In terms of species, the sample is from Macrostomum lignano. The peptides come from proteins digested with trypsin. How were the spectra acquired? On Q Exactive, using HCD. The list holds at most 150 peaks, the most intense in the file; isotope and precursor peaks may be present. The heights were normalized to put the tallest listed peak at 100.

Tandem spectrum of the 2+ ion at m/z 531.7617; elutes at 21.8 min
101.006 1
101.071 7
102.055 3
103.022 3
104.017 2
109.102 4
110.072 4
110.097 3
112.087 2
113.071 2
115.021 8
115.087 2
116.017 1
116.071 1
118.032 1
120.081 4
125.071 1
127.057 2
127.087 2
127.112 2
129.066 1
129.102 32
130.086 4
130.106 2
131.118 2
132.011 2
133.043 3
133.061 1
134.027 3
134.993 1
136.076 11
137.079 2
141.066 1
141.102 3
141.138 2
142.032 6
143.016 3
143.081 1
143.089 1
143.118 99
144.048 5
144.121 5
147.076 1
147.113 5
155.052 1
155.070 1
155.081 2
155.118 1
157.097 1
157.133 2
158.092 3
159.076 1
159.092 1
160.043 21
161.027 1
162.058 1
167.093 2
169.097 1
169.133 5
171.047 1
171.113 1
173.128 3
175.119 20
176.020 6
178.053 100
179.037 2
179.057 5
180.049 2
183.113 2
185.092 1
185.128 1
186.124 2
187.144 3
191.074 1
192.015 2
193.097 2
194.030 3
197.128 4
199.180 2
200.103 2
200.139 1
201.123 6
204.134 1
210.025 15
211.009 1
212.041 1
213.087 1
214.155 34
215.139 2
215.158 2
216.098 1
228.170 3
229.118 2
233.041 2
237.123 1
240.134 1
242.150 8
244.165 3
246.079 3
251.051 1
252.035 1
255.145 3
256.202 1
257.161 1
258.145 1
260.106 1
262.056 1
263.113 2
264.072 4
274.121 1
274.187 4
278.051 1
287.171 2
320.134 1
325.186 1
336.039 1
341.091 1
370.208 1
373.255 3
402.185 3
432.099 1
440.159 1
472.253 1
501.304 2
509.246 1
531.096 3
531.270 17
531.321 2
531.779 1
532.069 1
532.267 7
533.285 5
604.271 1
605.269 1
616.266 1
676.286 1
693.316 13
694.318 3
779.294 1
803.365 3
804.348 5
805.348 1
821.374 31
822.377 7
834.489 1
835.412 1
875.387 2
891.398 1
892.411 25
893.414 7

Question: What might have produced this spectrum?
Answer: [Carbamidomethyl]-LAQC[Carbamidomethyl]C[Carbamidomethyl]VVR - 85%

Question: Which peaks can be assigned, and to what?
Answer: [(175.119, "y1"), (274.187, "y2"), (373.255, "y3"), (693.316, "y5"), (821.374, "y6"), (892.411, "y7"), (171.113, "b1"), (242.150, "b2"), (370.208, "b3"), (158.092, "y1-NH3"), (257.161, "y2-NH3"), (676.286, "y5-NH3"), (804.348, "y6-NH3"), (875.387, "y7-NH3"), (143.118, "a1"), (214.155, "a2"), (101.071, "immonium Q"), (112.087, "immonium R-NH3"), (133.043, "immonium C(cam)"), (144.121, "a1 M+1"), (215.158, "a2 M+1"), (694.318, "y5 M+1"), (805.348, "y6-NH3 M+1"), (822.377, "y6 M+1"), (893.414, "y7 M+1")]

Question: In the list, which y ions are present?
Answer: y1, y2, y3, y5, y6 and y7.

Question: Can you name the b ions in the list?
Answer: b1, b2 and b3.